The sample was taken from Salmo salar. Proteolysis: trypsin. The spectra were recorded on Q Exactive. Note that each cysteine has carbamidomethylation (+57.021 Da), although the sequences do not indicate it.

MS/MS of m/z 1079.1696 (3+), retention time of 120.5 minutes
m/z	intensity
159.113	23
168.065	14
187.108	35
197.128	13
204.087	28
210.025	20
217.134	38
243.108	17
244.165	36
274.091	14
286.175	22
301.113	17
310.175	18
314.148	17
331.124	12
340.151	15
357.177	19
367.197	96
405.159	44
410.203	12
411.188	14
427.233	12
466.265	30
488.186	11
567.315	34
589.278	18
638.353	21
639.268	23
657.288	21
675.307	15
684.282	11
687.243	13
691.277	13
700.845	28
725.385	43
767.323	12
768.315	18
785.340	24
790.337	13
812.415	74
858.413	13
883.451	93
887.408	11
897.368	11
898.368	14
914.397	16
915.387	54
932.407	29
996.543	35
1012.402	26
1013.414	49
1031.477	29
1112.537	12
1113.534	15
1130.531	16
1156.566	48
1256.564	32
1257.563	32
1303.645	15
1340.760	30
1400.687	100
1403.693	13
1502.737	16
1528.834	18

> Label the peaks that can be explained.
310.175 -> y2 | 367.197 -> y3 | 466.265 -> y4 | 567.315 -> y5 | 638.353 -> y6 | 725.385 -> y7 | 812.415 -> y8 | 883.451 -> y9 | 996.543 -> y10 | 1156.566 -> y11 | 1303.645 -> y12 | 1400.687 -> y13 | 700.845 -> y13²⁺ | 357.177 -> b3 | 657.288 -> b7 | 785.340 -> b8 | 932.407 -> b9 | 1031.477 -> b10 | 340.151 -> b3-NH3 | 410.203 -> b4-H2O | 411.188 -> b4-NH3 | 639.268 -> b7-H2O | 767.323 -> b8-H2O | 768.315 -> b8-NH3 | 914.397 -> b9-H2O | 915.387 -> b9-NH3 | 1112.537 -> b11-H2O | 1113.534 -> b11-NH3 | 243.108 -> internal GAN | 301.113 -> internal GDQ | 405.159 -> internal PFC | 589.278 -> internal PFCLA

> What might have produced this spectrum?
  QLDAGGDQFVVGANM(+15.99)NDSPFCLASSATVGYK 0.90

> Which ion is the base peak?
mz=1400.687; ion=y13; description=the last 13 residues (PFCLASSATVGYK), charge 1+

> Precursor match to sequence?
The theoretical value, m/z 1079.1605, yields a relative error of +8.4 ppm.